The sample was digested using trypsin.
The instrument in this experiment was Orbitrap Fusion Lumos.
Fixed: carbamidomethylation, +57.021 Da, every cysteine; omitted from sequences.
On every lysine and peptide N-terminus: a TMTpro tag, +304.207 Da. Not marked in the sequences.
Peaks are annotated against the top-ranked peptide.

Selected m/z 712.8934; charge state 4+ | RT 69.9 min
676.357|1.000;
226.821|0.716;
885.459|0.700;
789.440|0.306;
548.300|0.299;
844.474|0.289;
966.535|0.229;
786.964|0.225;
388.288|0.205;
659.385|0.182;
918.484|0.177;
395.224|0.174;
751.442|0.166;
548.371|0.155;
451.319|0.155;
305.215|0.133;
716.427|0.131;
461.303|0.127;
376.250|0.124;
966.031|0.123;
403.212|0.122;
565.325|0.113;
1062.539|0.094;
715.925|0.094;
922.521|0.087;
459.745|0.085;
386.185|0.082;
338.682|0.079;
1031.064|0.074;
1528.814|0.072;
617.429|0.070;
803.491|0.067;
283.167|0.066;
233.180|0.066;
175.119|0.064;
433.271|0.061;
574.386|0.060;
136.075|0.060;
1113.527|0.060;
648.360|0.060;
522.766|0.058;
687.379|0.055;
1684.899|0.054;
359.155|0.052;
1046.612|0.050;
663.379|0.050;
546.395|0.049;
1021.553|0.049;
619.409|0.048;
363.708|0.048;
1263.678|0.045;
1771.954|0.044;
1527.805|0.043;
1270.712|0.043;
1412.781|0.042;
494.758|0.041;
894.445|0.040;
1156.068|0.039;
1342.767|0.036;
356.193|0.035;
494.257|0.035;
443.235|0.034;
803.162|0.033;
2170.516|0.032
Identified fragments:
| m/z | ion |
|---|---|
| 175.119 | y1 |
| 403.212 | y3 |
| 885.459 | y8 |
| 443.235 | y8^2 |
| 659.385 | y9^2 |
| 715.925 | y10^2 |
| 751.442 | y11^2 |
| 786.964 | y12^2 |
| 844.474 | y13^2 |
| 922.521 | y15^2 |
| 966.031 | y16^2 |
| 687.379 | y17^3 |
| 376.250 | b1 |
| 433.271 | b2 |
| 548.300 | b3 |
| 676.357 | b4 |
| 789.440 | b5 |
| 918.484 | b6 |
| 1062.539 | b8 |
| 1031.064 | b15^2 |
| 386.185 | y3-17 |
| 1021.553 | y17-18^2 |
| 1263.678 | b20-17^2 |
| 648.360 | a4 |
| 359.155 | SGVD internal |
| 546.395 | IK internal |
| 617.429 | AIK internal |
| 305.215 | cleaved tag |
| 716.427 | y10^2 iso1 |
| 966.535 | y16^2 iso1 |
Call: AGDQIQ[+0.9840]SGVDAAIKPGNTLPMR - confident
Formula: C110[13C]14H208N30[15N]4O39S | Monoisotopic mass: 2847.5410 Da | Precursor error: +1.2 ppm | Explained intensity: 63% | Bonds covered: 17 of 21 | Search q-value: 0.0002 | Neutral mass: 2847.544 Da